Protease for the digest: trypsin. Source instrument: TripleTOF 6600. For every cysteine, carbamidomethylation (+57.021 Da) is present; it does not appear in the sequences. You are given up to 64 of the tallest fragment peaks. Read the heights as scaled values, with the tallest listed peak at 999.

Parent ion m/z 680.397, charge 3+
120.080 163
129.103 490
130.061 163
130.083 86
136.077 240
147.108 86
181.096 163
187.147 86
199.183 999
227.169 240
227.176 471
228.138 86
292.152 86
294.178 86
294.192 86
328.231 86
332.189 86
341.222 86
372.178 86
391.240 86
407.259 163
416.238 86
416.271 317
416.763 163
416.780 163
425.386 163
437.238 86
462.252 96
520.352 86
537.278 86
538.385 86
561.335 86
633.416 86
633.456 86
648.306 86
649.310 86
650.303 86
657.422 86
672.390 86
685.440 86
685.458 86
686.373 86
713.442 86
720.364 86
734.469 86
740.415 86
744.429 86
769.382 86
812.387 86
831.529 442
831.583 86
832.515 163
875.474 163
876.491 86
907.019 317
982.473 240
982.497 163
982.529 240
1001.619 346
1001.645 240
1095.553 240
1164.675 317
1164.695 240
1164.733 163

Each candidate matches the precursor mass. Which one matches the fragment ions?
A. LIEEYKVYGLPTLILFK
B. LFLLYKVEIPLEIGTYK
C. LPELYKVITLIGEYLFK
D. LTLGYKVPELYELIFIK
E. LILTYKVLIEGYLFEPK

A
Matched b and y ions: 15 for A, 1 for B, 5 for C, 5 for D and 7 for E.

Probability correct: 99%
Marked peaks: 199.18 -> a2; 129.10 -> y1-H2O; 227.18 -> b2; 831.53 -> y7; 416.27 -> y7^2+; 907.02 -> y15^2+; 136.08 -> immonium Y; 1001.65 -> y9; 1095.55 -> b9; 1164.70 -> y10; 120.08 -> immonium F; 407.26 -> y3; 875.47 -> b7; 130.08 -> y1-NH3; 147.11 -> y1; 294.18 -> y2; 328.23 -> a3; 372.18 -> int(IEE); 520.35 -> y4; 633.42 -> y5; 648.31 -> b5; 734.47 -> y6; 876.49 -> b7 isotope